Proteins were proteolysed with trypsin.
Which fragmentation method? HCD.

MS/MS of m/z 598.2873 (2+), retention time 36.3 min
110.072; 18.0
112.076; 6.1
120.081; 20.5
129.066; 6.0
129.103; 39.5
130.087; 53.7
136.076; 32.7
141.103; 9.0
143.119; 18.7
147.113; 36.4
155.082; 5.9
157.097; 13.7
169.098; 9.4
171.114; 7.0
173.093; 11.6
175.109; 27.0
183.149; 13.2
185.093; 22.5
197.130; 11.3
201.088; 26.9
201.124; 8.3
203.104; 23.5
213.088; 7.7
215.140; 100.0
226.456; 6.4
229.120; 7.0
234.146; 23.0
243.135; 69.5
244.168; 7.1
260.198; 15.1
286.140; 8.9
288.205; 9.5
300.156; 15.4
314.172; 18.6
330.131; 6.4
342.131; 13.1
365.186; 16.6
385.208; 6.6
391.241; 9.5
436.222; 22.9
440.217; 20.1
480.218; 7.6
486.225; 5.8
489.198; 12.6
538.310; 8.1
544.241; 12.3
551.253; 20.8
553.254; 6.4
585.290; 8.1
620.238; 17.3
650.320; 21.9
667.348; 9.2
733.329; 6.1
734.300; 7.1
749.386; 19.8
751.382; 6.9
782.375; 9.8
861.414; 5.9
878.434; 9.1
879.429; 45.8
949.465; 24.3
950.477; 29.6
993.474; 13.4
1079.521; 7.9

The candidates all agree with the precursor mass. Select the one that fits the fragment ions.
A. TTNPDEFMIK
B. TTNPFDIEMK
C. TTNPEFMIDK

A
b and y ions that find a matching peak: 10 for A, 6 for B and 6 for C.

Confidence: 99%
Fragment matches:
130.09,y1-NH3
879.43,y7
129.10,y1-H2O
147.11,y1
175.11,a2
203.10,b2
185.09,b2-H2O
650.32,y5-NH3
120.08,imm. F
440.22,y7²⁺
620.24,internal PDEFM
260.20,y2
993.47,y8
342.13,internal PDE
489.20,internal PDEF
782.38,y6
391.24,y3
667.35,y5
538.31,y4
733.33,internal PDEFMI
861.41,y7-H2O